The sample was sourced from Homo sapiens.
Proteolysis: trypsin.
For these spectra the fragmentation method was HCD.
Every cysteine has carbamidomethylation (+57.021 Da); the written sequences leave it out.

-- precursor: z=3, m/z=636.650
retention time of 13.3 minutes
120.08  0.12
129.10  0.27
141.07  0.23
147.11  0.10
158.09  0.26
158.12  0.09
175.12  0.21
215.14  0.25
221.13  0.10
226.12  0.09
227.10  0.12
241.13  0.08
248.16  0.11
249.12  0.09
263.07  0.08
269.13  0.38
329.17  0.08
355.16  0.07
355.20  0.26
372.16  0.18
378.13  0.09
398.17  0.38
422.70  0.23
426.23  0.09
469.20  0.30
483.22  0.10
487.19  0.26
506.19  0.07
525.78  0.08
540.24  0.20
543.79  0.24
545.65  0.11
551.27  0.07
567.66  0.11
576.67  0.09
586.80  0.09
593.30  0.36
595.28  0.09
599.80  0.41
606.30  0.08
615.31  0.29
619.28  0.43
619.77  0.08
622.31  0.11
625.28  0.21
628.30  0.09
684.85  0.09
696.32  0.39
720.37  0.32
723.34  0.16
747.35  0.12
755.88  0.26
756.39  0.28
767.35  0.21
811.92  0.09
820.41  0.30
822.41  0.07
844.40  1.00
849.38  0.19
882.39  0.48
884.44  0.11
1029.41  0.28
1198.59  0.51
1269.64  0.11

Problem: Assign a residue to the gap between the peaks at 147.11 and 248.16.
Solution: The two peaks differ by 101.05; this matches threonine (T), residue mass 101.05.

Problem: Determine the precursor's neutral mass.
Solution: From (m/z − 1.00728) × 3 we get 1906.928 Da.

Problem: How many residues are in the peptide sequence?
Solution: It contains 18 residues.

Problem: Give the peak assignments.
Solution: {"y1-18": 129.10, "b1": 141.07, "y1": 147.11, "int PE": 227.10, "a2": 241.13, "y2": 248.16, "b2": 269.13, "int PEK": 355.20, "b3": 398.17, "y8(2+)": 422.70, "int APEK": 426.23, "b4": 469.20, "b5": 540.24, "y10(2+)": 551.27, "y11(2+)": 599.80, "y13(2+)": 684.85, "y14(2+)": 720.37, "y7": 747.35, "y15(2+)": 755.88, "y16(2+)": 820.41, "y8": 844.40, "y17(2+)": 884.44, "y11": 1198.59, "y12": 1269.64}

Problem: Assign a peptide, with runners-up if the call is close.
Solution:
  (carb)-PQEAAVAPEKPPASDETK (prob. 0.99)

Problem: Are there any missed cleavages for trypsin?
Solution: None present.

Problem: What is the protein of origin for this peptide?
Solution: Myristoylated alanine-rich C-kinase substrate (MARCKS, P29966), residues 239 to 256.

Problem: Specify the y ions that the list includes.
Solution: y1, y2, y7, y8, y10, y11, y12, y13, y14, y15, y16 and y17.